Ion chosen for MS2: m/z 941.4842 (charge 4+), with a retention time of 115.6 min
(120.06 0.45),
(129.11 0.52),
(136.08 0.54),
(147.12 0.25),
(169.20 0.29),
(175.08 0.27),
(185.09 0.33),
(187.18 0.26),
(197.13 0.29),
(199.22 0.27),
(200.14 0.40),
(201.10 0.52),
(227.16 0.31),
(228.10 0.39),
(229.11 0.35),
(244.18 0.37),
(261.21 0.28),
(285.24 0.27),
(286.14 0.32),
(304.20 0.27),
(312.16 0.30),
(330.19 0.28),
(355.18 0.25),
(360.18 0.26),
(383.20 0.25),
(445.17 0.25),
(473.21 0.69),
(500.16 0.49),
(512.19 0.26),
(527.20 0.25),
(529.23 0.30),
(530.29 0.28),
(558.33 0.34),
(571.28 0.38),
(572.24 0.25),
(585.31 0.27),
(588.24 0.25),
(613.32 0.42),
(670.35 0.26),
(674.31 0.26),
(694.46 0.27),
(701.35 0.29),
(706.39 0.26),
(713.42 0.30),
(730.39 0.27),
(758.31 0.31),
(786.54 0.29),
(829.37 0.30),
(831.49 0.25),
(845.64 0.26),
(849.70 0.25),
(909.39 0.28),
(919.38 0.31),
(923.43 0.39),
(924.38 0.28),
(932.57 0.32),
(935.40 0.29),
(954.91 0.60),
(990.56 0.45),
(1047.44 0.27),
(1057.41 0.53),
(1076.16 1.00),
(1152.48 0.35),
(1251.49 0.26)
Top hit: AKADSDIGALDLTLDIGNAAFSTVFSRPVTENPTQK
Certainty: 0.90
PTMs: none
Elemental formula: C164H264N44O57
Intensity explained: 34%
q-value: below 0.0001
Protein: Uncharacterized protein (SPN3US_0252, G5DEZ5)
Residues whose order the peaks leave open: A1-K2, D4-D6, L10-D11, L12-T13, L14-I16, A19-S26, R27-Q35
Matched peaks: y1 at 147.12; y10++ at 585.31; y18++ at 990.56; y19++ at 1047.44; y20++ at 1076.16; y23+++ at 831.49; b2 at 200.14; b3++ at 136.08; b6 at 588.24; b7 at 701.35; b8 at 758.31; b9 at 829.37; b11 at 1057.41; b11++ at 529.23; y1-H2O at 129.11; a5 at 445.17; y4 or b5 at 473.21; immonium F at 120.06

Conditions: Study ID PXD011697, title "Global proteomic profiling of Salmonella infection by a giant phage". The sample was obtained from Salmonella phage SPN3US. Sample conditions: material: cells; medium: M9CA medium with glucose. The enzyme used for digestion was trypsin. These spectra were measured on Orbitrap Fusion Lumos. Expect fragment mass errors of up to 0.5 m/z.